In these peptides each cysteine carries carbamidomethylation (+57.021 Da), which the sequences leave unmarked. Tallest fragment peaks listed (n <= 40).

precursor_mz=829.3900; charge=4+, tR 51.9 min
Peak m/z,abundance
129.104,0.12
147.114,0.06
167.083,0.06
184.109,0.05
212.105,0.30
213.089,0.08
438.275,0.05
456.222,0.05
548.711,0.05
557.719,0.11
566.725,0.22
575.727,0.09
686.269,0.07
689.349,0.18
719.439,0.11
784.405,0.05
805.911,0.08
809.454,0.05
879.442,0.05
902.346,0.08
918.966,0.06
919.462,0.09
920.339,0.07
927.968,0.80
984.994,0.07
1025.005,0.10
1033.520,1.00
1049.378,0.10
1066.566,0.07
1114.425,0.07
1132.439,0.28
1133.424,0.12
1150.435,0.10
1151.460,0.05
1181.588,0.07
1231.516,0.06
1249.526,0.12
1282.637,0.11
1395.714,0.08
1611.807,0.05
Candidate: EDTKDDSEETVPNPFSQLTDQELEEYKK - 99%
Calculated mass: 3313.4998 Da
Mass error: +9.4 ppm
Intensity explained: 85%
Protein match: Beta-adducin (ADD2, P35612)
Protein positions: 543-570
Taxon: Homo sapiens
Neutral mass: 3313.531 Da
Order taken from the database: E1-T10, S16-Q17, Q21-E22, L23-E25, Y26-K27
Peak assignments:
1033.520: y17++
927.968: y15++
212.105: PN internal
1132.439: b10-H2O
566.725: b10-H2O++
689.349: y17+++
129.104: y1-H2O
1133.424: b10-NH3
1249.526: b11
1282.637: y10
1150.435: b10
1025.005: y17-NH3++
575.727: b10++
919.462: y15-NH3++
805.911: y13++
902.346: b8-H2O
1395.714: y11
1066.566: y8
686.269: b6-H2O
984.994: y16++
1181.588: y9
918.966: y15-H2O++
147.114: y1
1231.516: b11-H2O
809.454: y6
879.442: y14++
438.275: y3
184.109: PN-CO internal
456.222: b4-H2O

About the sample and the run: Organism: Homo sapiens. Fragmentation method: HCD.